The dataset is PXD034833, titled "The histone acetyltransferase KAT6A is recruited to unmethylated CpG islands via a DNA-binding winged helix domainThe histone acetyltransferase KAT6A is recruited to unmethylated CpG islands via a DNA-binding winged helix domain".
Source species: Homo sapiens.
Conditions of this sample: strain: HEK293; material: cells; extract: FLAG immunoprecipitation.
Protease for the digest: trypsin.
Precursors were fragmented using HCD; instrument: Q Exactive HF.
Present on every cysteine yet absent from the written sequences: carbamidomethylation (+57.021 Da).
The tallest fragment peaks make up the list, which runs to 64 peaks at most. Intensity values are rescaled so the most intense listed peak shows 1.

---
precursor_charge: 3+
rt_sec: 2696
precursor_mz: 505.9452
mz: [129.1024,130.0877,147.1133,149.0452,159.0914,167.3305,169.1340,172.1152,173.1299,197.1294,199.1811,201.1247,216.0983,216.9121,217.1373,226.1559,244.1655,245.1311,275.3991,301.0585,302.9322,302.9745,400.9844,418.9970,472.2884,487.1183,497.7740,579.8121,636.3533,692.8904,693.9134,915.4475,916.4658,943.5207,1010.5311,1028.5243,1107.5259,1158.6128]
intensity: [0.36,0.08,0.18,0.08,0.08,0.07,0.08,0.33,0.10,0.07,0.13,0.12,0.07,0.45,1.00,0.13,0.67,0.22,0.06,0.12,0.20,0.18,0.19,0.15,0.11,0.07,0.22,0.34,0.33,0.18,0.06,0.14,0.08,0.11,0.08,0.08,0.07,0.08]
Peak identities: a2 at 217.14 | y2 at 244.17 | y1-18 at 129.10 | y10^2 at 579.81 | y11^2 at 636.35 | b2 at 245.13 | y12^2 at 692.89 | y1 at 147.11 | y2-18 at 226.16 | int(LS) at 201.12 | y8 at 943.52 | int(LS-28) at 173.13 | y10 at 1158.61 | y1-17 at 130.09 | int(SQ) at 216.10
Leading candidate: MLLSQNESQKIPK (prob. 0.99)
Modified residues: none; Elemental formula: C65H114N18O21S; Monoisotopic mass: 1514.8127 Da; Precursor mass error: +0.7 ppm; Explained intensity: 56%; Bond coverage: 6 of 12; Protein match: UPF0711 protein C18orf21 (C18orf21, Q32NC0); Observed mass: 1514.814 Da